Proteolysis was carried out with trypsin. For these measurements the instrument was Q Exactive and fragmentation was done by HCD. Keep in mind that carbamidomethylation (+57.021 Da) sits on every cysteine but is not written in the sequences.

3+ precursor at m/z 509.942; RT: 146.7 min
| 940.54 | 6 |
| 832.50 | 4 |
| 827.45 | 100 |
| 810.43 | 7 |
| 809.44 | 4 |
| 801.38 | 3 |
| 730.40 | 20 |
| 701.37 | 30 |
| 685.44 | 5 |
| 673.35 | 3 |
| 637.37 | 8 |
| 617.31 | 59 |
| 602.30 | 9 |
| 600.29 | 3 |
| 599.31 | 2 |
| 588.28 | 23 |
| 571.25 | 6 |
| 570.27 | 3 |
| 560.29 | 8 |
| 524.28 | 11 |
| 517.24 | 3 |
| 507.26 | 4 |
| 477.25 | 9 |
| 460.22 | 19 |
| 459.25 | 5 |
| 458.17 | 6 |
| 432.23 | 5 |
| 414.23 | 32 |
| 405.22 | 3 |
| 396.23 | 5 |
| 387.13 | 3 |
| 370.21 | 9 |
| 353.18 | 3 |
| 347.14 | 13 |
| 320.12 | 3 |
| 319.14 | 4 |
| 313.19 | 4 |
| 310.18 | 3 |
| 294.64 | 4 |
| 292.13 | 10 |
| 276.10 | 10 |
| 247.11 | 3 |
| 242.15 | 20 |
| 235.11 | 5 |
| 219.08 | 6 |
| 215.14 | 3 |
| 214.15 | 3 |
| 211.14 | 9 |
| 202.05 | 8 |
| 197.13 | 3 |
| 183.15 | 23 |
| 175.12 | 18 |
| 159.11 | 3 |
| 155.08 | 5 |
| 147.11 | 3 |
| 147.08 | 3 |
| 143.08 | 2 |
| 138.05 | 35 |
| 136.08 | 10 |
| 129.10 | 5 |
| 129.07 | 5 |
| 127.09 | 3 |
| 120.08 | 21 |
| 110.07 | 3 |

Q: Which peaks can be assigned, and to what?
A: 110.07 -> Imm-H | 120.08 -> Imm-F | 129.07 -> internal-GA | 155.08 -> b2-CH4SO | 175.12 -> y1 | 183.15 -> internal-IP-CO | 211.14 -> internal-IP | 214.15 -> internal-LQ-CO | 219.08 -> b2 | 242.15 -> internal-LQ | 276.10 -> b3 | 313.19 -> internal-ALQ | 319.14 -> a4 | 347.14 -> b4 | 370.21 -> internal-GALQ | 396.23 -> b5-CH4SO | 405.22 -> y7-H2O++ | 414.23 -> y7++ | 432.23 -> a5 | 459.25 -> y3 | 460.22 -> b5 | 524.28 -> b6-CH4SO | 560.29 -> y4 | 570.27 -> b6-H2O | 571.25 -> b6-NH3 | 588.28 -> b6 | 599.31 -> y5-H2O | 617.31 -> y5 | 637.37 -> b7-CH4SO | 701.37 -> b7 | 730.40 -> y6 | 809.44 -> y7-H2O | 810.43 -> y7-NH3 | 827.45 -> y7 | 940.54 -> y8

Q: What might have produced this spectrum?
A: AM[+15.9949]GALQIPIGTFHR
Est. probability: 0.99
Next best: n/a

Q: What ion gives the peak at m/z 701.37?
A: The annotation at m/z 701.37 is b7, which stands for the first 7 residues (AMGALQI), charge 1+.